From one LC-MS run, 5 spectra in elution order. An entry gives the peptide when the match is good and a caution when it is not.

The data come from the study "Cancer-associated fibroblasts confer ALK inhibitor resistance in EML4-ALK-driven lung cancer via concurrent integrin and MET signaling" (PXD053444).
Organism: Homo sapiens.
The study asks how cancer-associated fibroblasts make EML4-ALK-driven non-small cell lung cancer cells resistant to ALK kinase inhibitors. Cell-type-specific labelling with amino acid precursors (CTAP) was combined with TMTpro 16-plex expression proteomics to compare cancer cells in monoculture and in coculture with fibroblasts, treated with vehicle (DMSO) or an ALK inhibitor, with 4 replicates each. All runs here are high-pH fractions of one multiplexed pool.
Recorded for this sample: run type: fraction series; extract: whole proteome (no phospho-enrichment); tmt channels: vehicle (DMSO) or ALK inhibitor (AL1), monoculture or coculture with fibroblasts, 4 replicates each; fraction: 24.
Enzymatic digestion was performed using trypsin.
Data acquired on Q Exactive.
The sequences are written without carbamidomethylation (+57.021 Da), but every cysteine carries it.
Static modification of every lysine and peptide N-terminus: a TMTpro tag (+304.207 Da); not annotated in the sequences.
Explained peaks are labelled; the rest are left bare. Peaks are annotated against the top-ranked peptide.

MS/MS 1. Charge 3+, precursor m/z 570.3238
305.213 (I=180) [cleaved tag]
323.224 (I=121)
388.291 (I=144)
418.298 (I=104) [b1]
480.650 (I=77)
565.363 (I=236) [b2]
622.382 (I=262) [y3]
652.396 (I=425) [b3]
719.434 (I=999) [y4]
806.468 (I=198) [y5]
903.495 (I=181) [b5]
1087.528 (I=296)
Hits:
  IFSHNSPGNK, probability 95%
Observed mass: 1707.950 Da
Order not fixed by the main ion series: H4-N5, G8-K10

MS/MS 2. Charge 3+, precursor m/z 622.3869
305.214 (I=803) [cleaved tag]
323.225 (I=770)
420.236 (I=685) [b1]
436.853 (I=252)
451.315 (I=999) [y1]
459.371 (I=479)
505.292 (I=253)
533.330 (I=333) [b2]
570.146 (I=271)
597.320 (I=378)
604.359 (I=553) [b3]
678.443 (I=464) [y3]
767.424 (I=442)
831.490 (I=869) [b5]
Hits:
  DIAINISRNLK, probability 90%
Observed mass: 1864.139 Da
Order not fixed by the main ion series: I4-N5, I6-R8, N9-L10

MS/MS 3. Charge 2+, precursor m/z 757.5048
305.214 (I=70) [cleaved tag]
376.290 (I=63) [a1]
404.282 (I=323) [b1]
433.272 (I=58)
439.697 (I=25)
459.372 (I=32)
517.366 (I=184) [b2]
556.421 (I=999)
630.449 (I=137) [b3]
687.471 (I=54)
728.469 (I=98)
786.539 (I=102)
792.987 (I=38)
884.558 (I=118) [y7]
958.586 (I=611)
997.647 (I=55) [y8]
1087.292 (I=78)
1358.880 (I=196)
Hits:
  VLILGRRLNR, probability 65%
Observed mass: 1512.995 Da

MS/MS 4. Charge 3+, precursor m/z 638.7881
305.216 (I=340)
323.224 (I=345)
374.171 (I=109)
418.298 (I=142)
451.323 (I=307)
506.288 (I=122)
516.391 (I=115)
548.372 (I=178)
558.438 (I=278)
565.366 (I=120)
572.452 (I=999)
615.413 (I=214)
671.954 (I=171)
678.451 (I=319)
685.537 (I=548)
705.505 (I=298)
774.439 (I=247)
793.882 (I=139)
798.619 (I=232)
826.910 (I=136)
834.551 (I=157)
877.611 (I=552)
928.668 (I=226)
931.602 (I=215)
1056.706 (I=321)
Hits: not identified
Observed mass: 1913.342 Da

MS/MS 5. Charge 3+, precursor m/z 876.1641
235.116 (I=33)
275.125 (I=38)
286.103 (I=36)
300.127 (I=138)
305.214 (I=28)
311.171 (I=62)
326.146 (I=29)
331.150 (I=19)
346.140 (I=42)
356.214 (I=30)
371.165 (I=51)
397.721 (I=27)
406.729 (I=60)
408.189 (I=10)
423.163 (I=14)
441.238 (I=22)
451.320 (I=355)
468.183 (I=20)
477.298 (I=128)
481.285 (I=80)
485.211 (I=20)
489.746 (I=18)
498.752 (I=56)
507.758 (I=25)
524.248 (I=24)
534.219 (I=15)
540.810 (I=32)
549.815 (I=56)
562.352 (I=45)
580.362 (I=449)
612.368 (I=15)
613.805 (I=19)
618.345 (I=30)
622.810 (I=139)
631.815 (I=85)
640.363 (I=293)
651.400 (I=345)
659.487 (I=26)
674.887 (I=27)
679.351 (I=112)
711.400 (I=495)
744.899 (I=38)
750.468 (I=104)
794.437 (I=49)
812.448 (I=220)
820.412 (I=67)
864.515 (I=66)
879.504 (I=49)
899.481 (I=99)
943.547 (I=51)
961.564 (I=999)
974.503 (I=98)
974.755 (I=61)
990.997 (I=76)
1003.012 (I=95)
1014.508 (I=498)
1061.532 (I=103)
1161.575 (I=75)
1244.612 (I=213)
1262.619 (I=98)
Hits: none found
Observed mass: 2625.470 Da